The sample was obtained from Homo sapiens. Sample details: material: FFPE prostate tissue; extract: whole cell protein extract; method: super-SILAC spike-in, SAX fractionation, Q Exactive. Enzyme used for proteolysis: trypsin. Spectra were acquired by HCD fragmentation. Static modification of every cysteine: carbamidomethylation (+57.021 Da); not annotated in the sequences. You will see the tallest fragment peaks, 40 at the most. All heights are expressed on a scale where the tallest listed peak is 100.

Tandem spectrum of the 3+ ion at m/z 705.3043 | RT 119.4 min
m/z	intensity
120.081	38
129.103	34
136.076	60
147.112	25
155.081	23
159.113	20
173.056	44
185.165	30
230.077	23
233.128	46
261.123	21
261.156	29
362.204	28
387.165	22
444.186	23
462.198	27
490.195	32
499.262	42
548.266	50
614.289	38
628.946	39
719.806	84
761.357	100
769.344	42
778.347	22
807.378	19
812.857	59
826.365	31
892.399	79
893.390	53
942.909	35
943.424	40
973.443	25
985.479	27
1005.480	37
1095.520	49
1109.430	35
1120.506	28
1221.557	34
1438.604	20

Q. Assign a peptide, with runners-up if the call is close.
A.
1. GN(deam)GPYSVGCTDLMFDHTNK: firm, 99%

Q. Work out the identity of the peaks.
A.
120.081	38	imm F
129.103	34	y1-H2O
136.076	60	imm Y
147.112	25	y1
155.081	23	int(GP)
159.113	20	unknown
173.056	44	b2
185.165	30	unknown
230.077	23	b3
233.128	46	int(PY-CO)
261.123	21	int(PY)
261.156	29	y2
362.204	28	y3
387.165	22	unknown
444.186	23	unknown
462.198	27	a5
490.195	32	b5
499.262	42	y4
548.266	50	unknown
614.289	38	y5
628.946	39	y16³⁺
719.806	84	y12²⁺
761.357	100	y6
769.344	42	y13²⁺
778.347	22	unknown
807.378	19	unknown
812.857	59	y14²⁺
826.365	31	unknown
892.399	79	y7
893.390	53	unknown
942.909	35	y16²⁺
943.424	40	unknown
973.443	25	unknown
985.479	27	unknown
1005.480	37	y8
1095.520	49	unknown
1109.430	35	b11
1120.506	28	y9
1221.557	34	y10
1438.604	20	y12